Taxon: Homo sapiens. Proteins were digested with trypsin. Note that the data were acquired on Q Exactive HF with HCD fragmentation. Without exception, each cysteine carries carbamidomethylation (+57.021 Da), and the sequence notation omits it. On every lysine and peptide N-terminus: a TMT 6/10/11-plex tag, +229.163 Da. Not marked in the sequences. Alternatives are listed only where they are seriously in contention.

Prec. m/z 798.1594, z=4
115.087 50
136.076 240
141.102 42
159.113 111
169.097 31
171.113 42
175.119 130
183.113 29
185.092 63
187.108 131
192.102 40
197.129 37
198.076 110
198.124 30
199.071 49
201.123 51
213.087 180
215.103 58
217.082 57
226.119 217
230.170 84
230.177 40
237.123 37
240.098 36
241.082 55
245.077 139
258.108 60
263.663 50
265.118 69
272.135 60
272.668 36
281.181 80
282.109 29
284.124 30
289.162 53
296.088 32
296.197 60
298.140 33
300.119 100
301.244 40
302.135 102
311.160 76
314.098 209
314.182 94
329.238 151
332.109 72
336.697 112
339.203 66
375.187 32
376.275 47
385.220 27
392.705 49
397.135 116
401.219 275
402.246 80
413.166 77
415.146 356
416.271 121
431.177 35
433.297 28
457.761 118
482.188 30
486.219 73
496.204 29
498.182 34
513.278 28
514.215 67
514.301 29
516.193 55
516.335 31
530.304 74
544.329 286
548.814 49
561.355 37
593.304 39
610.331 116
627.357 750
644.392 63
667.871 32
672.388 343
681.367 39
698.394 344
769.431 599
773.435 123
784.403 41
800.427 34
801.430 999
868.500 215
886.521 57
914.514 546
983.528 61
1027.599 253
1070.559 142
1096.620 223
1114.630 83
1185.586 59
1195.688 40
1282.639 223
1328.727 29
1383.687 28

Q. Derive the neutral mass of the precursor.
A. The calculation (m/z − 1.00728) × 4 returns 3188.608 Da.

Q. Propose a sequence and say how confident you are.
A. VSQQELLSVDESVYTPDSDVAAPQINR
Posterior probability: 99%

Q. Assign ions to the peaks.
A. 136.08: imm(Y), 141.10: internal AP-CO, 159.11: internal SV-CO, 169.10: internal AP, 171.11: internal VA, 175.12: y1+, 183.11: internal LS-H2O, 185.09: internal PD-CO, 187.11: internal SV, 198.12: internal PQ-CO, 199.07: internal ES-H2O, 201.12: internal LS, 213.09: internal PD, 215.10: internal VD, 217.08: internal ES, 226.12: internal PQ, 230.17: tag ion, 237.12: internal YT-CO, 240.10: internal QE-H2O, 245.08: internal DE, 258.11: internal QE, 265.12: internal YT, 272.14: y2-NH3+, 282.11: internal PDS-H2O, 284.12: internal SVD-H2O, 289.16: y2+, 300.12: internal PDS, 301.24: a1+, 302.14: internal SVD, 314.10: internal DES-H2O, 314.18: y5++, 329.24: b1+, 332.11: internal DES, 339.20: internal PQI, 385.22: y7++, 402.25: y3+, 415.15: internal PDSD, 416.27: b2+, 431.18: internal SVDE, 513.28: y4-NH3+, 514.22: internal PDSDV, 516.34: a3+, 530.30: y4+, 544.33: b3+, 610.33: y5-NH3+, 627.36: y5+, 644.39: a4+, 672.39: b4+, 681.37: y6-NH3+, 698.39: y6+, 769.43: y7+, 773.44: a5+, 784.40: b5-NH3+, 801.43: b5+, 868.50: y8+, 886.52: a6+, 914.51: b6+, 983.53: y9+, 1027.60: b7+, 1070.56: y10+, 1096.62: b8-H2O+, 1114.63: b8+, 1185.59: y11+, 1195.69: b9-H2O+, 1282.64: y12+, 1328.73: b10+, 1383.69: y13+

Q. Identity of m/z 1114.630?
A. The signal at m/z 1114.630 corresponds to b8+, namely the first 8 residues (VSQQELLS), charge 1+.

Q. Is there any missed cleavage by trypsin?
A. The peptide contains none.

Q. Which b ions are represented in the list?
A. b1, b2, b3, b4, b5, b6, b7, b8 and b10.

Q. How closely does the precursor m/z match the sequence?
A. m/z calculated: 798.1583. Resulting error: +1.4 ppm.